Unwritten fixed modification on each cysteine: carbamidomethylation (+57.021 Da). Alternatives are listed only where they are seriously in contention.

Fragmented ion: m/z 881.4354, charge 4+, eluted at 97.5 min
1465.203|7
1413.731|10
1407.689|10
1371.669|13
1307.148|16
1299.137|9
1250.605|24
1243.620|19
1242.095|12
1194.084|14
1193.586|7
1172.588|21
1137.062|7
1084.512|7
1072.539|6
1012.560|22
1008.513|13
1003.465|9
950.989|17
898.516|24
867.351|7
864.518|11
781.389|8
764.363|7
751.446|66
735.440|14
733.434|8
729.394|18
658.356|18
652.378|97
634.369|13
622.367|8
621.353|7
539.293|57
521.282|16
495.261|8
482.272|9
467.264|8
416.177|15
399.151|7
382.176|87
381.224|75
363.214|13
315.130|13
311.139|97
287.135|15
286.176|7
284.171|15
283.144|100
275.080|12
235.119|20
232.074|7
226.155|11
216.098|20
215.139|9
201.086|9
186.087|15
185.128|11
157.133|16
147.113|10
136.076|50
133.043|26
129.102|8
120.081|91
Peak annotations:
147.113 y1 +K
284.171 y2 +H
381.224 y3 +P
482.272 y4 +T
539.293 y5 +G
652.378 y6 +L
751.446 y7 +V
898.516 y8 +F
1012.560 y9 +N
1172.588 y10 +C
1243.620 y11 +A
1413.731 y13 +GL
950.989 y17++
1072.539 y19++ +EN
1193.586 y21++ +NQ
1250.605 y22++ +N
1307.148 y23++ +I
1371.669 y24++ +E
311.139 b2 +FY
382.176 b3 +A
495.261 b4 +L
781.389 b7 +TNA
129.102 y1-H2O
363.214 y3-H2O
521.282 y5-H2O
634.369 y6-H2O
733.434 y7-H2O
1242.095 y22-NH3++
764.363 b7-NH3
283.144 a2
467.264 a4
157.133 int. AL-CO
185.128 int. AL
186.087 int. NA
201.086 int. AE
215.139 int. LT
216.098 int. TN
226.155 int. PK
232.074 int. AC
235.119 int. PH
275.080 int. CN
286.176 int. ALT
287.135 int. TNA
315.130 int. NAE
416.177 int. TNAE
658.356 int. PKFDGL
120.081 imm F
133.043 imm C(cam)
136.076 imm Y
1194.084 y21++ M+1
Matches: {"FYALTNAEINNQENPKFDGLACNFVLGTPHK": "near certain, 99%"}
Elemental formula: C158H236N42O48S | Calculated mass: 3521.7038 Da | Mass error: +2.5 ppm | Cleavages seen: 21 of 30 | From protein: Protein purity of essence (LOC113494523, A0A7E5VK81) | Position in protein: 927-957 | Protein's organism: Trichoplusia ni | Residues the ladder does not order: F1-Y2, T5-A7, N11-Q12, E13-N14, P15-D18, G19-L20

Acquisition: The sample derives from Trichoplusia ni. Sample conditions: strain: High Five cells; material: purified recombinant human UBR4/KCMF1/CALM1 complex with copurified insect proteins; extract: HisTrap affinity and size-exclusion purification. The sample was digested using trypsin. Run on Orbitrap Exploris 480, fragmented with HCD.